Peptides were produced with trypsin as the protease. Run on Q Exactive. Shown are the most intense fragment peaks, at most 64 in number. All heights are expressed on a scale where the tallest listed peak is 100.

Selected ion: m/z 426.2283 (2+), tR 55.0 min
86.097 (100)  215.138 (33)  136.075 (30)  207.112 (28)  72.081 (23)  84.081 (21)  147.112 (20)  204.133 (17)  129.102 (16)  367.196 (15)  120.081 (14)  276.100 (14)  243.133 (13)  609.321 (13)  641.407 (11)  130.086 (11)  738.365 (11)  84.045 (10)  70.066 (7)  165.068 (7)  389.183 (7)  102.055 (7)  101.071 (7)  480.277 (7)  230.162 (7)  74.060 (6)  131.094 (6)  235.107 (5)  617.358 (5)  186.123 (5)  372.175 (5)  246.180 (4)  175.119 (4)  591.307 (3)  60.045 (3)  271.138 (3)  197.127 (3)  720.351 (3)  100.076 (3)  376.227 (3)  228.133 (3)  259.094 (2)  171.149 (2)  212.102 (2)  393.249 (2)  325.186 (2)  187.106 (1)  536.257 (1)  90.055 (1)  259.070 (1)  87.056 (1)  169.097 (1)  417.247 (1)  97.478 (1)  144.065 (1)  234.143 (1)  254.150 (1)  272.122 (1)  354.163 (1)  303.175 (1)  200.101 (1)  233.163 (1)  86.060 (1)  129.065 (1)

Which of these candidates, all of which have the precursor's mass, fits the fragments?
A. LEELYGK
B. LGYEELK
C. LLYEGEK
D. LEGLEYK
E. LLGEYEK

A.

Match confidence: 99%
Assigned peaks: immonium E-H2O (84.045); immonium K-NH3 (84.081); immonium L/I (86.097); immonium E (102.055); y1-H2O (129.102); y1-NH3 (130.086); immonium Y (136.075); y1 (147.112); y2-H2O (186.123); y2-NH3 (187.106); y2 (204.133); a2 (215.138); b2 (243.133); internal-EE (259.094); b3-H2O (354.163); y3 (367.196); b3 (372.175); y4 (480.277); y5-H2O (591.307); y5 (609.321); y6-H2O (720.351); y6 (738.365)